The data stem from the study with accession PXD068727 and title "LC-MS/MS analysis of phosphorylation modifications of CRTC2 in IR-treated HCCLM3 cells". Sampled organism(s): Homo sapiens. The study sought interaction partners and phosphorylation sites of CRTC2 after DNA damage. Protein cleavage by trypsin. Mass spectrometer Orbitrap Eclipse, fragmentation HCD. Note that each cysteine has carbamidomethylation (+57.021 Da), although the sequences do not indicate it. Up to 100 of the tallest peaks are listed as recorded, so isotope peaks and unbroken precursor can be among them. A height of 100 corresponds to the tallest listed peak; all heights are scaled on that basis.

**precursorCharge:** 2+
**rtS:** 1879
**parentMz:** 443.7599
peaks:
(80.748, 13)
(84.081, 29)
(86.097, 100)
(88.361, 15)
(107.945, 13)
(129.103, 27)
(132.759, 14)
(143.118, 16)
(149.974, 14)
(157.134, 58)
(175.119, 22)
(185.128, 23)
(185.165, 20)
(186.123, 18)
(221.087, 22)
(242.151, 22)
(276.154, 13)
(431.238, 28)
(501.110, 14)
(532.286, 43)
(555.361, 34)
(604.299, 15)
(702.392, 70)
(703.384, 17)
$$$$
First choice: ALGLTANAR
Probability correct: 99%
PTMs: none | Monoisotopic mass: 885.5032 Da | Matched intensity: 55% | Bond coverage: 5 of 8 | Protein: Calmodulin-regulated spectrin-associated protein 1 (CAMSAP1, Q5T5Y3) | Neutral mass: 885.505 Da | Order taken from the database: A1-L2, A6-A8
Fragment ions: y1 = 175.12; y4 = 431.24; y5 = 532.29; y7 = 702.39; b2 = 185.13; b3 = 242.15; a2 = 157.13; imm. L/I = 86.10